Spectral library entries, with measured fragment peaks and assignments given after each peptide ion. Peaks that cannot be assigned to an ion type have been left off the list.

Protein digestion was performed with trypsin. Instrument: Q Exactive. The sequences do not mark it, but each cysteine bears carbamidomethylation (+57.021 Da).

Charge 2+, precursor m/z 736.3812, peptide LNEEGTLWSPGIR
  m/z:171.112 | height:57 | annotation:internal GI
  m/z:175.118 | height:746 | annotation:y(1)
  m/z:187.143 | height:173 | annotation:internal TL-CO
  m/z:197.128 | height:56 | annotation:internal TL-H2O
  m/z:211.107 | height:183 | annotation:b(2)-NH3
  m/z:215.138 | height:143 | annotation:internal TL
  m/z:228.133 | height:580 | annotation:b(2)
  m/z:244.091 | height:273 | annotation:internal NE
  m/z:357.175 | height:181 | annotation:b(3)
  m/z:442.274 | height:554 | annotation:y(4)
  m/z:529.307 | height:746 | annotation:y(5)
  m/z:715.385 | height:999 | annotation:y(6)
  m/z:828.469 | height:437 | annotation:y(7)
  m/z:929.517 | height:61 | annotation:y(8)
  m/z:986.537 | height:744 | annotation:y(9)
  m/z:1115.575 | height:355 | annotation:y(10)
  m/z:1244.622 | height:252 | annotation:y(11)
How sure: very high

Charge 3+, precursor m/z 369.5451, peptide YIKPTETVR
  m/z:158.092 | height:33 | annotation:y(1)-NH3
  m/z:175.118 | height:366 | annotation:y(1)
  m/z:242.185 | height:42 | annotation:internal IK
  m/z:249.158 | height:311 | annotation:a(2)
  m/z:274.186 | height:101 | annotation:y(2)
  m/z:351.691 | height:163 | annotation:y(6)²⁺
  m/z:375.233 | height:355 | annotation:y(3)
  m/z:406.733 | height:61 | annotation:y(7)-H2O²⁺
  m/z:407.225 | height:51 | annotation:y(7)-NH3²⁺
  m/z:415.738 | height:239 | annotation:y(7)²⁺
  m/z:486.265 | height:65 | annotation:y(4)-H2O
  m/z:504.275 | height:151 | annotation:y(4)
  m/z:605.322 | height:164 | annotation:y(5)
  m/z:684.365 | height:116 | annotation:y(6)-H2O
  m/z:702.375 | height:999 | annotation:y(6)
How sure: very high

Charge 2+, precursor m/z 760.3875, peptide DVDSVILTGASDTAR
  m/z:175.118 | height:427 | annotation:y(1)
  m/z:187.107 | height:423 | annotation:a(2)
  m/z:215.102 | height:301 | annotation:b(2)
  m/z:215.138 | height:103 | annotation:internal LT
  m/z:330.128 | height:161 | annotation:b(3)
  m/z:347.202 | height:97 | annotation:y(3)
  m/z:399.148 | height:491 | annotation:b(4)-H2O
  m/z:417.158 | height:211 | annotation:b(4)
  m/z:498.217 | height:377 | annotation:b(5)-H2O
  m/z:516.228 | height:149 | annotation:b(5)
  m/z:549.262 | height:43 | annotation:y(5)
  m/z:677.316 | height:681 | annotation:y(7)
  m/z:778.363 | height:737 | annotation:y(8)
  m/z:891.449 | height:828 | annotation:y(9)
  m/z:1004.532 | height:999 | annotation:y(10)
How sure: very high

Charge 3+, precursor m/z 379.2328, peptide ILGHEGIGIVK
  m/z:147.112 | height:838 | annotation:y(1)
  m/z:167.091 | height:143 | annotation:internal GH-CO
  m/z:195.086 | height:620 | annotation:internal GH
  m/z:199.179 | height:548 | annotation:a(2)
  m/z:246.179 | height:501 | annotation:y(2)
  m/z:308.170 | height:280 | annotation:internal LGH
  m/z:416.284 | height:162 | annotation:y(4)
  m/z:426.748 | height:965 | annotation:y(8)²⁺
  m/z:455.257 | height:999 | annotation:y(9)²⁺
  m/z:511.799 | height:926 | annotation:y(10)²⁺
  m/z:586.388 | height:441 | annotation:y(6)
  m/z:607.312 | height:156 | annotation:b(6)
  m/z:715.430 | height:652 | annotation:y(7)
  m/z:777.421 | height:314 | annotation:b(8)
How sure: very high

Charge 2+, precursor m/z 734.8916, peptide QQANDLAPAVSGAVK
  m/z:147.112 | height:108 | annotation:y(1)
  m/z:186.086 | height:27 | annotation:internal AN
  m/z:239.113 | height:72 | annotation:b(2)-H2O
  m/z:240.097 | height:346 | annotation:b(2)-NH3
  m/z:257.122 | height:107 | annotation:b(2)
  m/z:311.133 | height:102 | annotation:b(3)-NH3
  m/z:461.268 | height:163 | annotation:y(5)
  m/z:539.217 | height:29 | annotation:b(5)-H2O
  m/z:540.201 | height:443 | annotation:b(5)-NH3
  m/z:723.337 | height:56 | annotation:b(7)-H2O
  m/z:725.882 | height:447 | annotation:p-H2O²⁺
  m/z:728.425 | height:999 | annotation:y(8)
  m/z:799.463 | height:518 | annotation:y(9)
  m/z:912.548 | height:184 | annotation:y(10)
  m/z:1027.570 | height:106 | annotation:y(11)
  m/z:1141.613 | height:64 | annotation:y(12)
  m/z:1212.651 | height:135 | annotation:y(13)
How sure: very high